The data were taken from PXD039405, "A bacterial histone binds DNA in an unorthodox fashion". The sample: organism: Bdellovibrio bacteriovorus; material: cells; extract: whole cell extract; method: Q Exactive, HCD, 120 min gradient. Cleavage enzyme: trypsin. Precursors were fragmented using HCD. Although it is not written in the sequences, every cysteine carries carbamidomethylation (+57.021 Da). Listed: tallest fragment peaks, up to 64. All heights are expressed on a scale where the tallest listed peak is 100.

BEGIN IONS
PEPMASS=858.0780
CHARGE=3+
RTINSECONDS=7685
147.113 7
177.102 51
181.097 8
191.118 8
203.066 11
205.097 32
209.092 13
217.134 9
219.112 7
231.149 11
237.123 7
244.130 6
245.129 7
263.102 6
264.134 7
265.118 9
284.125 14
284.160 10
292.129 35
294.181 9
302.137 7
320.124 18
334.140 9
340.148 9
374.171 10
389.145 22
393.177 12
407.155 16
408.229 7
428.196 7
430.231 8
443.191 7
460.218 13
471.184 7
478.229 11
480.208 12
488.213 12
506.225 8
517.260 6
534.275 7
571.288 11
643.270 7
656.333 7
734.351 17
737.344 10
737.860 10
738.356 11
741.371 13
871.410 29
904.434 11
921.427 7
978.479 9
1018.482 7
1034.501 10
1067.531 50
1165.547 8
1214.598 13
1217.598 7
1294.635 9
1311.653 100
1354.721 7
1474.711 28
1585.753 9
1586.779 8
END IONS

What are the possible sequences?
GFDSVLSTYQYPFPVHYYNFK
Estimated probability: 99%

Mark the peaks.
147.11 = y1, 177.10 = a2, 203.07 = DS internal, 205.10 = b2, 217.13 = PF-CO internal, 237.12 = TY-CO internal, 245.13 = PF internal, 263.10 = FD internal, 265.12 = TY internal, 284.13 = DSV-H2O internal, 292.13 = a3, 294.18 = y2, 302.14 = DSV internal, 320.12 = b3, 389.15 = b4-H2O, 393.18 = TYQ internal, 407.16 = b4, 408.23 = y3, 478.23 = a5, 480.21 = STYQ internal, 488.21 = b5-H2O, 506.23 = b5, 534.28 = y8 2+, 571.29 = y4, 656.33 = y10 2+, 734.35 = y5, 737.86 = y11 2+, 738.36 = y11 2+ isotope, 741.37 = PFPVHY internal, 871.41 = y6, 1067.53 = y8, 1214.60 = y9, 1294.64 = y10-NH3, 1311.65 = y10, 1474.71 = y11

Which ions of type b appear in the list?
b2, b3, b4 and b5.

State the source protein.
Probable hydrolytic enzyme (Bd0873, Q6MPI1, Bdellovibrio bacteriovorus), residues 32 to 52.

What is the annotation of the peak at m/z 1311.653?
The identity of the m/z 1311.653 peak is y10: the last 10 residues (PFPVHYYNFK), charge 1+.